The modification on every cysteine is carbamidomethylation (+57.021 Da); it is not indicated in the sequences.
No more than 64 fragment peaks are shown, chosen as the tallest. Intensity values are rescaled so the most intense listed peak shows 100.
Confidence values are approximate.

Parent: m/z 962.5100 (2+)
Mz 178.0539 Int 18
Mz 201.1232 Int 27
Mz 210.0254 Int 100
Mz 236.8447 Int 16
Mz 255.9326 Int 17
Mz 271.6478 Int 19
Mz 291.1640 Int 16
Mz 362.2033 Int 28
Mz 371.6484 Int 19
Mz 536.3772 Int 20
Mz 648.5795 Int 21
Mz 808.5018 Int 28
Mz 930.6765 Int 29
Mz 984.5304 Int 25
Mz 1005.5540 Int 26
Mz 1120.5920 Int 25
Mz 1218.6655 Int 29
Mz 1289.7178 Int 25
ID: YTGAELAVNSLSSLGVASGK (very likely)
Modified residues: none | Calculated mass: 1922.9949 Da | Precursor error: +5.5 ppm | Matched intensity: 25% | Backbone bonds with an ion: 5 of 19 | Protein: TUG ubiquitin-like domain-containing protein (asps-1, Q17425) | Species: Caenorhabditis elegans
Fragment annotation:
y13	1218.6655
y4	362.2033
y11	1005.5540
y14	1289.7178
y3	291.1640

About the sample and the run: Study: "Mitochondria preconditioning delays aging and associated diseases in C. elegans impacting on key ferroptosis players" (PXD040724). Sample: Caenorhabditis elegans. Recorded for this sample: material: whole worms; extract: tryptic digest of worm lysate. Protein cleavage by trypsin. The instrument was Q Exactive.